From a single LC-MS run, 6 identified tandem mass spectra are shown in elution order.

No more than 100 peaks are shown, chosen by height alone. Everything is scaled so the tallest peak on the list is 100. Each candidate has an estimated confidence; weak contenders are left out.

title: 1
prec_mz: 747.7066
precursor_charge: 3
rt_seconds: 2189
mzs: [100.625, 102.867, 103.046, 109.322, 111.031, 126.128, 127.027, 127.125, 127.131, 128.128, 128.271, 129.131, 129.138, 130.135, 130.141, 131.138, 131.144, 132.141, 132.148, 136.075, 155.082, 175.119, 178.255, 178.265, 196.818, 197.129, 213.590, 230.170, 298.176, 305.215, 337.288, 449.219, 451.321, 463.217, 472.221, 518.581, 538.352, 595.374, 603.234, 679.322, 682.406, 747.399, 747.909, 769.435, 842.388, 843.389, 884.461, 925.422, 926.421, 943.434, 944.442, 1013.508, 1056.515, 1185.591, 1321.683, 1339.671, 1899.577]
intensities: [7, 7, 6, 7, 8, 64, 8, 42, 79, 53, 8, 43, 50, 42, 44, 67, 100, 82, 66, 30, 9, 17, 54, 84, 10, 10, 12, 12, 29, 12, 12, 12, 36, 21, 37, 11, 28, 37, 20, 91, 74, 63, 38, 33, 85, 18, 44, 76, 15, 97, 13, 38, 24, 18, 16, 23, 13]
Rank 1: (tmtpro)-DSGDYTITAEN(deam)SSGSK(tmtpro)
How sure: confident, 99%
Precursor mass error: +1.7 ppm
Intensity explained: 73%
Backbone bonds with an ion: 11 of 15
From protein: Titin (Ttn, A2ASS6)
Taxon: Mus musculus
Observed mass: 2240.098 Da
Fragment matches:
126.128	tag reporter
127.125	tag reporter
127.131	tag reporter
128.128	tag reporter
129.131	tag reporter
129.138	tag reporter
130.135	tag reporter
130.141	tag reporter
131.138	tag reporter
131.144	tag reporter
132.141	tag reporter
132.148	tag reporter
136.075	immonium Y
305.215	whole tag
451.321	y1
538.352	y2
595.374	y3
679.322	b4
682.406	y4
769.435	y5
842.388	b5
843.389	b5 isotope
884.461	y6
925.422	b6-H2O
926.421	b6-H2O isotope
943.434	b6
944.442	b6 isotope
1013.508	y7
1056.515	b7
1185.591	y9

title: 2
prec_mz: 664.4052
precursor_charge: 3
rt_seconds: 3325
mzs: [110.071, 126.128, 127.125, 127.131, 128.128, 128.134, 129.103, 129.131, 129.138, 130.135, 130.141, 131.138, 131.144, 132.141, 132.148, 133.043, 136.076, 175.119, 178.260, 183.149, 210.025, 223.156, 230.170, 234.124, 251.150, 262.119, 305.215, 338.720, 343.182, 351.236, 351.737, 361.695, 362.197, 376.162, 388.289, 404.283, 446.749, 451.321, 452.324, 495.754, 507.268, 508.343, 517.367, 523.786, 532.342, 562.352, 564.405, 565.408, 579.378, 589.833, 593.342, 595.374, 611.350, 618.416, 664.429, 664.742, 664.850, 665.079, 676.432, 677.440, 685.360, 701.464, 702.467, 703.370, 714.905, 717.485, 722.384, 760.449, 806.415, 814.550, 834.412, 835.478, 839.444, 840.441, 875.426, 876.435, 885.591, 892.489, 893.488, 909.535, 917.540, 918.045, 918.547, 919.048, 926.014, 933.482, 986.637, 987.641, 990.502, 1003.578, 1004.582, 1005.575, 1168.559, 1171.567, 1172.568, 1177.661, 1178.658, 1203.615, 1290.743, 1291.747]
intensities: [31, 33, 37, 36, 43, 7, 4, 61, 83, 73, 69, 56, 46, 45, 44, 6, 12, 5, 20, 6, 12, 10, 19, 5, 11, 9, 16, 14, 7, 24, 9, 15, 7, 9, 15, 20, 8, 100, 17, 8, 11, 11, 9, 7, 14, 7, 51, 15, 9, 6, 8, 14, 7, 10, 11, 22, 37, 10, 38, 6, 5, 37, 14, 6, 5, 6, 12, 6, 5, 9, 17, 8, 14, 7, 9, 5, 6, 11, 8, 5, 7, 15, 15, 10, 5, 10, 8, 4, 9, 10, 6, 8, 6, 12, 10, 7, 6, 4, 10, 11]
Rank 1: C(cam)K(tmtpro)ELGITALHIK(tmtpro)
How sure: confident, 99%
Precursor mass error: +2.2 ppm
Intensity explained: 63%
Backbone bonds with an ion: 9 of 11
From protein: Small ribosomal subunit protein uS11 (Rps14, P62264)
Taxon: Mus musculus
Observed mass: 1990.194 Da
Fragment matches:
110.071	immonium H
126.128	tag reporter
127.125	tag reporter
127.131	tag reporter
128.128	tag reporter
128.134	tag reporter
129.131	tag reporter
129.138	tag reporter
130.135	tag reporter
130.141	tag reporter
131.138	tag reporter
131.144	tag reporter
132.141	tag reporter
132.148	tag reporter
133.043	immonium C(cam)
305.215	whole tag
351.236	y3^2
351.737	y3^2 isotope
361.695	b3^2
362.197	b3^2 isotope
446.749	b5^2
451.321	y1
452.324	y1 isotope
564.405	y2
565.408	y2 isotope
593.342	b2
701.464	y3
702.467	y3 isotope
722.384	b3
814.550	y4
885.591	y5
892.489	b5
893.488	b5 isotope
986.637	y6
987.641	y6 isotope
1005.575	b6
1177.661	b8
1178.658	b8 isotope
1290.743	b9
1291.747	b9 isotope

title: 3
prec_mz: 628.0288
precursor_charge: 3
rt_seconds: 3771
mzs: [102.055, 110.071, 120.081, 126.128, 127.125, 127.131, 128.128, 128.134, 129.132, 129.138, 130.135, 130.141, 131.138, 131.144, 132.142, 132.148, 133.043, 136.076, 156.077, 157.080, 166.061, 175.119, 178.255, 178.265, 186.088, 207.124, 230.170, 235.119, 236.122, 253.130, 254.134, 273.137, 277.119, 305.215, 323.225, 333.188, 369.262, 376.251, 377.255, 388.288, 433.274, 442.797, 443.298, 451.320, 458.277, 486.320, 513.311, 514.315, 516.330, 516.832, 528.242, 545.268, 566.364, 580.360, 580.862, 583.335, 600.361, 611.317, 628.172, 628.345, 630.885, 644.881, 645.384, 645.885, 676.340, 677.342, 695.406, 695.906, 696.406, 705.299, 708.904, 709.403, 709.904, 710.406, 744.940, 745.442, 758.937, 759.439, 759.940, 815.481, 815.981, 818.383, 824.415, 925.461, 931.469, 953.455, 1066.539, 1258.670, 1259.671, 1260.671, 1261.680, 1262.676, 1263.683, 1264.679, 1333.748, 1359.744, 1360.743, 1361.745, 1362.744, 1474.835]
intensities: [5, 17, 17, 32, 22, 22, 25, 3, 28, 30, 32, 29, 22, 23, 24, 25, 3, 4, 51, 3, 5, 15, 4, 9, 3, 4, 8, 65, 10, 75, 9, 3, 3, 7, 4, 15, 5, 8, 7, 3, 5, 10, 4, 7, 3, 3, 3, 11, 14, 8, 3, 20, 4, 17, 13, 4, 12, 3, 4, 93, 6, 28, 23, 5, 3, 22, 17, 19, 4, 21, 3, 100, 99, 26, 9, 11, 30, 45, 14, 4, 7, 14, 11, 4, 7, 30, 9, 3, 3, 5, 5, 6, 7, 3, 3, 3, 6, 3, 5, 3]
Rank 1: (tmtpro)-K(tmtpro)FFQEEVIPH
How sure: confident, 99%
Precursor mass error: +0.0 ppm
Intensity explained: 66%
Backbone bonds with an ion: 9 of 9
From protein: Long-chain specific acyl-CoA dehydrogenase, mitochondrial (Acadl, P51174)
Taxon: Mus musculus
Observed mass: 1881.065 Da
Fragment matches:
102.055	immonium E
110.071	immonium H
120.081	immonium F
126.128	tag reporter
127.125	tag reporter
127.131	tag reporter
128.128	tag reporter
128.134	tag reporter
129.132	tag reporter
129.138	tag reporter
130.135	tag reporter
130.141	tag reporter
131.138	tag reporter
131.144	tag reporter
132.142	tag reporter
132.148	tag reporter
156.077	y1
157.080	y1 isotope
235.119	y2-H2O
236.122	y2-H2O isotope
253.130	y2
254.134	y2 isotope
305.215	whole tag
369.262	b1^2
442.797	b2^2
443.298	b2^2 isotope
516.330	b3^2
516.832	b3^2 isotope
580.360	b4^2
580.862	b4^2 isotope
644.881	b5^2
645.384	b5^2 isotope
645.885	b5^2 2nd isotope
709.403	b6^2
709.904	b6^2 isotope
710.406	b6^2 2nd isotope
758.937	b7^2
759.439	b7^2 isotope
759.940	b7^2 2nd isotope
815.481	b8^2
815.981	b8^2 isotope

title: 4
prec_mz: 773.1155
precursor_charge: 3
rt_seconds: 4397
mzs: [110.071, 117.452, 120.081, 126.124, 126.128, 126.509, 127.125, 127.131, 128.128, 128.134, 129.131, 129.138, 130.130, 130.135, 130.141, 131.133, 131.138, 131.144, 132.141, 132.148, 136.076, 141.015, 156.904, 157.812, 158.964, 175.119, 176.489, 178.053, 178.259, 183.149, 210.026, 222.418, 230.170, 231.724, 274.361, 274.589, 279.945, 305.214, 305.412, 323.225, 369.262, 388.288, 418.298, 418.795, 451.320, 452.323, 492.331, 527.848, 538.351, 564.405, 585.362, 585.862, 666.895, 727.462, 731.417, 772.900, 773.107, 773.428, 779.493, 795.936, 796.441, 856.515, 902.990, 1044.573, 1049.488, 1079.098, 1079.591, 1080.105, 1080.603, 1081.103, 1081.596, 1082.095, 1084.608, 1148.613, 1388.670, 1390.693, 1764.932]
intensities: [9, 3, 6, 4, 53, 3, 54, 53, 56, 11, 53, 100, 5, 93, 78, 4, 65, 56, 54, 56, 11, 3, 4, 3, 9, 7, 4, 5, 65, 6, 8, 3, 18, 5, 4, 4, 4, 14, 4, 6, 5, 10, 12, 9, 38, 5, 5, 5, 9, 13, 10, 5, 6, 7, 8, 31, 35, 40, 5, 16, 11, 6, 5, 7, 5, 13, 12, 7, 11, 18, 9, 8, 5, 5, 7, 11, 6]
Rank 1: (tmtpro)-K(tmtpro)VFADYEEYIK(tmtpro)
How sure: confident, 99%
Precursor mass error: +2.6 ppm
Intensity explained: 68%
Backbone bonds with an ion: 9 of 10
From protein: Glycogen phosphorylase, muscle form (Pygm, Q9WUB3)
Taxon: Mus musculus
Observed mass: 2316.325 Da
Fragment matches:
120.081	immonium F
126.124	tag reporter
126.128	tag reporter
127.125	tag reporter
127.131	tag reporter
128.128	tag reporter
128.134	tag reporter
129.131	tag reporter
129.138	tag reporter
130.130	tag reporter
130.135	tag reporter
130.141	tag reporter
131.133	tag reporter
131.138	tag reporter
131.144	tag reporter
132.141	tag reporter
132.148	tag reporter
136.076	immonium Y
305.214	whole tag
369.262	b1^2
451.320	y1
452.323	y1 isotope
492.331	b3^2
527.848	b4^2
564.405	y2
585.362	b5^2
585.862	b5^2 isotope
666.895	b6^2
727.462	y3
731.417	b7^2
795.936	b8^2
796.441	b8^2 isotope
856.515	y4
1148.613	y6

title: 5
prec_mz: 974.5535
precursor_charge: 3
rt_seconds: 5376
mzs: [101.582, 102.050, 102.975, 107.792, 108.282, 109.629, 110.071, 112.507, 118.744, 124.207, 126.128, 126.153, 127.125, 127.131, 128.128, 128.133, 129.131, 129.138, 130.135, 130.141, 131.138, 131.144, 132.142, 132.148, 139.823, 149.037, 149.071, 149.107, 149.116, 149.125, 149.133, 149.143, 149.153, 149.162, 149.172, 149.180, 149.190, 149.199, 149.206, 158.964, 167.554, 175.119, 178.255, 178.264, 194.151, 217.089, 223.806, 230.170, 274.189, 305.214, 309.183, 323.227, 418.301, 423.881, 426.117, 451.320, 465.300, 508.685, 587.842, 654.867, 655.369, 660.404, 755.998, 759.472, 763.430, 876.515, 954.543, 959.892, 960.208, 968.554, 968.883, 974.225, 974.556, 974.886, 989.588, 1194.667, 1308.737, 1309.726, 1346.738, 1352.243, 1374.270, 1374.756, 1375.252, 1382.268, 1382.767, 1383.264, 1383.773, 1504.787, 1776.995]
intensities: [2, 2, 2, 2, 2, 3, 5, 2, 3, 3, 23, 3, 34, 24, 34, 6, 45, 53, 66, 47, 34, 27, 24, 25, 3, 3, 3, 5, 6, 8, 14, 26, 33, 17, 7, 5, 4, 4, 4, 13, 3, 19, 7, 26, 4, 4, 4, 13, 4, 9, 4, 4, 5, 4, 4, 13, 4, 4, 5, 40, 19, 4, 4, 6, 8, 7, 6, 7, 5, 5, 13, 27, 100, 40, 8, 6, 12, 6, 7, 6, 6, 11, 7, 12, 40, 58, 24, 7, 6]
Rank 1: (tmtpro)-TQTQILQGLIPDTRYEVTVVSVR selected as M+1
How sure: fairly confident, 90%
Intensity explained: 60%
Backbone bonds with an ion: 8 of 22
Observed mass: 2920.639 Da (M+1 peak)
Fragment matches:
126.128	tag reporter
127.125	tag reporter
127.131	tag reporter
128.128	tag reporter
128.133	tag reporter
129.131	tag reporter
129.138	tag reporter
130.135	tag reporter
130.141	tag reporter
131.138	tag reporter
131.144	tag reporter
132.142	tag reporter
132.148	tag reporter
175.119	y1
274.189	y2
305.214	whole tag
654.867	y11^2
655.369	y11^2 isotope
660.404	y6
759.472	y7
763.430	b4
876.515	b5
968.554	parent-NH3^3
968.883	parent-NH3^3 isotope
974.225	parent^3
974.556	parent^3 isotope
974.886	parent^3 2nd isotope
989.588	b6
1308.737	y11

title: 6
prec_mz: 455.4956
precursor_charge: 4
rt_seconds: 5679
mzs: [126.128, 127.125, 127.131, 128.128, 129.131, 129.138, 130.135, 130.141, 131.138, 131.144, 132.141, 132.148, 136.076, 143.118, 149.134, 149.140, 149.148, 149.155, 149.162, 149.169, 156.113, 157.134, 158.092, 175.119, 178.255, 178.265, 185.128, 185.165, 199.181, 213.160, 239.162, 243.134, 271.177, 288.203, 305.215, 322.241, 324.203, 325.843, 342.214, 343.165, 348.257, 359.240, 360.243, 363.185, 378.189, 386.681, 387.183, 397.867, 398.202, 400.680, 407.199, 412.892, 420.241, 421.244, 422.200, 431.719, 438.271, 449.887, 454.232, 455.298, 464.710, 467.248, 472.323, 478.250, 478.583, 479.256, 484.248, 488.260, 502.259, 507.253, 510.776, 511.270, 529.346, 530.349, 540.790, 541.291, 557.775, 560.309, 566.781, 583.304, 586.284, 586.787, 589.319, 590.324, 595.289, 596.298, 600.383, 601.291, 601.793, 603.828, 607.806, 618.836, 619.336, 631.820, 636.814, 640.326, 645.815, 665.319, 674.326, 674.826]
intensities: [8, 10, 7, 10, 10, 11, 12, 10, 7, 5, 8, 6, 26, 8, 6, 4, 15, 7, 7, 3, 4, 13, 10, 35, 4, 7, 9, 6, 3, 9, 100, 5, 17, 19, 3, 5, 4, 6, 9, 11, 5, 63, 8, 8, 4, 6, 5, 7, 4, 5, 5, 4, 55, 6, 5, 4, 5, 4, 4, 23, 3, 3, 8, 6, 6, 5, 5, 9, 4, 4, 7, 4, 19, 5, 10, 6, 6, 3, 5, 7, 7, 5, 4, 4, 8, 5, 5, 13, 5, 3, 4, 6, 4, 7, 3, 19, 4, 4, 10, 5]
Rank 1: (tmtpro)-DYGVLLESAGIALR plus a calcium ion in place of two protons (+37.947 Da), site not determined
How sure: fairly confident, 90%
From protein: Thioredoxin-dependent peroxide reductase, mitochondrial (Prdx3, P20108)
Taxon: Mus musculus
Observed mass: 1817.953 Da
Fragment matches:
126.128	tag reporter
127.125	tag reporter
127.131	tag reporter
128.128	tag reporter
129.131	tag reporter
129.138	tag reporter
130.135	tag reporter
130.141	tag reporter
131.138	tag reporter
131.144	tag reporter
132.141	tag reporter
132.148	tag reporter
136.076	immonium Y
158.092	y1-NH3
175.119	y1
271.177	y2-NH3
288.203	y2
305.215	whole tag
342.214	y3-NH3
359.240	y3
360.243	y3 isotope
420.241	b1
421.244	b1 isotope
472.323	y4
484.248	y9^2
529.346	y5
530.349	y5 isotope
540.790	y10^2
541.291	y10^2 isotope
583.304	b2
590.324	y11^2
600.383	y6
618.836	y12^2
619.336	y12^2 isotope
640.326	b3

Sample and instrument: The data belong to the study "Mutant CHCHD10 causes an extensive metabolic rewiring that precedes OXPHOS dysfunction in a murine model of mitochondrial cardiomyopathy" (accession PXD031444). Organism: Mus musculus. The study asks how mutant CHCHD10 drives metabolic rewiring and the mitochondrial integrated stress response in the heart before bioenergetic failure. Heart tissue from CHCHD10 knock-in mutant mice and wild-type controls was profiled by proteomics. Recorded for this sample: material: heart. Digested with trypsin. Fragmentation was carried out by HCD, with Orbitrap Fusion Lumos as the instrument.